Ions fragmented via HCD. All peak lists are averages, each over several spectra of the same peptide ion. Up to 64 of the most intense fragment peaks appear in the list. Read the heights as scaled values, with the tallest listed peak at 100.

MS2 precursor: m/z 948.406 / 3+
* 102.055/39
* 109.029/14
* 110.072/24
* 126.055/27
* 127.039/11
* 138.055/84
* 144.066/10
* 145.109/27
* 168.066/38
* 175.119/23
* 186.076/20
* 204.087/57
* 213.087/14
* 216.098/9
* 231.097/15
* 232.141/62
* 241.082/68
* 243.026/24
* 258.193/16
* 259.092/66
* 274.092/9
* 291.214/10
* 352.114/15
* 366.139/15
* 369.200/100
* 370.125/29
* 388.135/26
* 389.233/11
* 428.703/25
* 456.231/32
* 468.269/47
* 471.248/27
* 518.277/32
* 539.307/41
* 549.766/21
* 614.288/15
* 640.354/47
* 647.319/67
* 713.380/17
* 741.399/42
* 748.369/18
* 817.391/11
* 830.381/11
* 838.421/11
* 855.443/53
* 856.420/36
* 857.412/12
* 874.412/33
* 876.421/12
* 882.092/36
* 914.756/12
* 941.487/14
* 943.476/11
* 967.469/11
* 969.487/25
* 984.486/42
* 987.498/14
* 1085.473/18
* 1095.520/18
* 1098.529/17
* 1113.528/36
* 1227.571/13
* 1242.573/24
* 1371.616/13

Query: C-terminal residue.
Residue: arginine (R).

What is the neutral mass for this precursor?
The value is 2842.196 Da, the product of (m/z − 1.00728) and 3.

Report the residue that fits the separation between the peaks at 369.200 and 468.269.
A residue mass of 99.068, that of valine (V), matches the observed gap of 99.069.

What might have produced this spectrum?
[iTRAQ4plex]-IMEETS[Phospho]GIEEEEEEENTTAVHGR
Est. probability: 95%

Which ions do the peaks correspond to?
369.20 y3, 241.08 internal EE-H2O, 647.32 b4, 259.09 internal EE, 232.14 y2, 855.44 y8, 640.35 y6, 468.27 y4, 984.49 y9, 741.40 y7, 539.31 y5, 102.06 imm. E, 1113.53 y10, 874.41 b7-H3PO4, 518.28 b3, 370.13 internal EEE-H2O, 145.11 tag ion, 388.14 internal EEE, 1242.57 y11, 110.07 imm. H, 175.12 y1, 1095.52 y10-H2O, 1085.47 b8, 748.37 b5, 258.19 b1, 231.10 internal ET, 213.09 internal ET-H2O, 987.50 b8-H3PO4, 1371.62 y12, 389.23 b2, 838.42 y8-NH3, 817.39 b6-H3PO4, 216.10 internal NT